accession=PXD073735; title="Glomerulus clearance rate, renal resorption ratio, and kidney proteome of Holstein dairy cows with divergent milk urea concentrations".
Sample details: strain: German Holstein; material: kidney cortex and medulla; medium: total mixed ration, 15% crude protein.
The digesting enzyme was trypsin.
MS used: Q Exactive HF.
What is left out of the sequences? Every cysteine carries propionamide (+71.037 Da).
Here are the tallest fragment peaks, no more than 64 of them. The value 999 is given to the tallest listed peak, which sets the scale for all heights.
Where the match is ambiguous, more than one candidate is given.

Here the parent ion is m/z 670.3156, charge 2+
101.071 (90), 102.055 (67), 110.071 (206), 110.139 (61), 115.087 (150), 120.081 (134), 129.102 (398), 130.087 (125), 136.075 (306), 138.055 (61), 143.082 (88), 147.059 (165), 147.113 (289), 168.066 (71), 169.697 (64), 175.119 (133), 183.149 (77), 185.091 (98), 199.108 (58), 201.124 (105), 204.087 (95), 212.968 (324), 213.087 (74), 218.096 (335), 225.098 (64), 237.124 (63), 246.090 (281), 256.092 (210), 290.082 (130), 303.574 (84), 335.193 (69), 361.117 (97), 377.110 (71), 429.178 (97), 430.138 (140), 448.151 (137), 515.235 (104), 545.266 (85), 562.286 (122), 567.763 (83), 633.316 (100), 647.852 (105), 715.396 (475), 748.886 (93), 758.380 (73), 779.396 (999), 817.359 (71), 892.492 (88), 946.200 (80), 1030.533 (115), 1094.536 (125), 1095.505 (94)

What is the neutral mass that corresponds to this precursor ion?
1338.617 Da, found by subtracting 1.00728 from the m/z and multiplying the difference by 2.

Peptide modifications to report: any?
Yes: oxidation on M9.

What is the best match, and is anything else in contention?
ACDSLPSIM(+15.99)TSK, 99%

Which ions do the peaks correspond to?
y1-18 = 129.102, y1-17 = 130.087, y1 = 147.113, a2 = 218.096, b2 = 246.090, y3 = 335.193, b3 = 361.117, int CDS = 377.110, b4-18 = 430.138, b4 = 448.151, y7-64 = 715.396, y7 = 779.396, y8 = 892.492, y10 = 1094.536

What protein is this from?
Plasmalemma vesicle associated protein (PLVAP, Q3ZC85), residues 271 to 282.

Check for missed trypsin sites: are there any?
It has none.

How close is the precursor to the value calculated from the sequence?
The mass error is +0.5 ppm, as the calculated m/z is 670.3152.

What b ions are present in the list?
b2, b3 and b4.